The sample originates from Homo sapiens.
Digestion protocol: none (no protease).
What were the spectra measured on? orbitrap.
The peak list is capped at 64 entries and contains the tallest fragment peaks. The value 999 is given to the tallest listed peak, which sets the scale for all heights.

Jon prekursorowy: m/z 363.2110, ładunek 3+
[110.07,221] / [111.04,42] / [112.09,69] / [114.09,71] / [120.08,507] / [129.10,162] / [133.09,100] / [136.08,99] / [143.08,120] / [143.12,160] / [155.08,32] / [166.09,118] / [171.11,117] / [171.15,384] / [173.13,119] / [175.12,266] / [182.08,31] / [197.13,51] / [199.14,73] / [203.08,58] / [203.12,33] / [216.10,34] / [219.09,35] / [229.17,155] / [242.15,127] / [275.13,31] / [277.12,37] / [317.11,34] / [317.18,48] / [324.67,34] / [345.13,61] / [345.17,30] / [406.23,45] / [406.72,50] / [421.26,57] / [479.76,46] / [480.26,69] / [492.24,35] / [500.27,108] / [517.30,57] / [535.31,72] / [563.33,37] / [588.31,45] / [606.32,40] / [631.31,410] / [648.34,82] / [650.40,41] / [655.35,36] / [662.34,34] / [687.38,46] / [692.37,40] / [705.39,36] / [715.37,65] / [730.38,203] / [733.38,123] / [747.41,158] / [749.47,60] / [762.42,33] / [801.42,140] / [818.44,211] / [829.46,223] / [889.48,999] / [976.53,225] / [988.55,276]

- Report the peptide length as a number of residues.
  It has 9 residues.

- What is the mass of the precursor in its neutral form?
  The value is 1086.611 Da, the product of (m/z − 1.00728) and 3.

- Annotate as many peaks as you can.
  175.12 → y1 +R
517.30 → y3 +WR
648.34 → y4 +M
324.67 → y4^2
747.41 → y5 +V
818.44 → y6 +A
889.48 → y7 +A
988.55 → y8 +V
199.14 → b2 +VV
500.27 → y3-NH3
631.31 → y4-NH3
730.38 → y5-NH3
801.42 → y6-NH3
171.15 → a2
143.08 → internal AA
143.12 → internal VA-CO
171.11 → internal VA
242.15 → internal VAA
112.09 → imm. R-NH3

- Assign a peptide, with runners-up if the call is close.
  VVAAVMWRR
Match confidence: high, 99%

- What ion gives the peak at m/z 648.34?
  m/z: 648.34 | Ion: y4 | Description: the last 4 residues (MWRR), charge 1+

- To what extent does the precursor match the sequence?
  Theory gives m/z 363.2113; the error is then -0.8 ppm.